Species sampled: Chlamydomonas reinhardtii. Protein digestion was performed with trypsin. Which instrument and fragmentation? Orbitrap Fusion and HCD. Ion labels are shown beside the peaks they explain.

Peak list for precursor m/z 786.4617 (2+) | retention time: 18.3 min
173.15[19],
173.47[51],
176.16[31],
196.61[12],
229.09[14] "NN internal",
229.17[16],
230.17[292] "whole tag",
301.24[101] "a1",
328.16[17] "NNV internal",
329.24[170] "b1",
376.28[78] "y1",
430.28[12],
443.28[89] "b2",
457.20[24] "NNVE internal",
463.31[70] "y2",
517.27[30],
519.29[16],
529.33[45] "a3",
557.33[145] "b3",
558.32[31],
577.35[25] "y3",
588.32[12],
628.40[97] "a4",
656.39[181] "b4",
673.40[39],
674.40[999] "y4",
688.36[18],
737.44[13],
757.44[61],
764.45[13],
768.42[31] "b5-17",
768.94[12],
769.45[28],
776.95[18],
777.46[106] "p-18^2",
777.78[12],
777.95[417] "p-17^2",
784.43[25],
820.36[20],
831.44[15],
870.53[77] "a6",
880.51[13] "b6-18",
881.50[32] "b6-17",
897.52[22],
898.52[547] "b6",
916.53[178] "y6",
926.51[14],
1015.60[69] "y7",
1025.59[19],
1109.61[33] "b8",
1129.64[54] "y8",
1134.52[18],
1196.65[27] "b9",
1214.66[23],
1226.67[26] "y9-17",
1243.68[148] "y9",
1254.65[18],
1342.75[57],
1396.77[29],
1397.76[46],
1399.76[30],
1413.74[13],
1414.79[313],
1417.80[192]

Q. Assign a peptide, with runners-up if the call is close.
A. (tmt)-VNNVEIPNSK(tmt)
ID confidence: 99%

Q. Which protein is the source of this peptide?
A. Uncharacterized protein (CHLRE_12g493950v5, A8JDP6), residues 45 to 54.

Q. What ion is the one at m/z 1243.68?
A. The signal at m/z 1243.68 is annotated y9: the last 9 residues (NNVEIPNSK), charge 1+.

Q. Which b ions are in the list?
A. b1, b2, b3, b4, b6, b8 and b9.

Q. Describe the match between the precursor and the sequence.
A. Taking 786.4615 as the calculated m/z, the error equals +0.3 ppm.